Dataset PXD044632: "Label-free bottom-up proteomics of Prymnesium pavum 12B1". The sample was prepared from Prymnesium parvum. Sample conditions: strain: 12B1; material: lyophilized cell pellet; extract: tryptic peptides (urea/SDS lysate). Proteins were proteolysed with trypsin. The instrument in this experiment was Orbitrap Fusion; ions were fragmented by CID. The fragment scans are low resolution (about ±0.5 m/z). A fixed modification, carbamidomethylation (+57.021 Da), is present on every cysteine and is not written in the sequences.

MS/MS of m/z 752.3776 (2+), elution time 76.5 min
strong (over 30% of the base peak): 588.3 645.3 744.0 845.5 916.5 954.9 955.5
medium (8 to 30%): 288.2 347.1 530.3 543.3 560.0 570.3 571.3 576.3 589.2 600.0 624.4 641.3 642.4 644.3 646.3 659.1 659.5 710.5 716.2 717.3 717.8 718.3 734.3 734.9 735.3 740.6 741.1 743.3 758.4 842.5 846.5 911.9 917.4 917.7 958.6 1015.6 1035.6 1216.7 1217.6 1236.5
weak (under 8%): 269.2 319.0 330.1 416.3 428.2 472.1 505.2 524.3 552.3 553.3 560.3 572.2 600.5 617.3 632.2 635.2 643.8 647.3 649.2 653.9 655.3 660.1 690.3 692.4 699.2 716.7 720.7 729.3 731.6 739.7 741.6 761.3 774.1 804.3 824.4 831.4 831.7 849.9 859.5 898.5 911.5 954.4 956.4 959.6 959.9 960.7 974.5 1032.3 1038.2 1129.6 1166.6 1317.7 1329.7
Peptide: WTSNVASLDNQIR [very high, 99%]
PTMs: none
Elemental formula: C64H102N20O22
Theoretical neutral mass: 1502.7478 Da
Error: -4.7 ppm
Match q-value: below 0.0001
Source protein: Uncharacterized protein (AB1Y20_001598, A0AB34K876)
Species: Prymnesium parvum
Observed mass: 1502.741 Da
Order taken from the database: Q11-I12
Explained peaks: 416.3 [y3]; 530.3 [y4]; 645.3 [y5]; 758.4 [y6]; 845.5 [y7]; 916.5 [y8]; 1015.6 [y9]; 1129.6 [y10]; 1216.7 [y11]; 1317.7 [y12]; 588.3 [b5]; 859.5 [b8]; 974.5 [b9]; 1329.7 [b12]; 898.5 [y8-18]; 472.1 [b4-17]; 570.3 [b5-18]; 571.3 [b5-17]; 641.3 [b6-18]; 642.4 [b6-17]; 729.3 [b7-17]; 842.5 [b8-17]; 347.1 [a3]; 560.3 [a5]; 288.2 [b2 or y2]; 659.5 [y12^2 or b6]; 743.3 [parent-18^2]; 572.2 [b5-17 iso1]; 589.2 [b5 iso1]; 646.3 [y5 iso1]; 846.5 [y7 iso1]; 917.4 [y8 iso1]; 1217.6 [y11 iso1]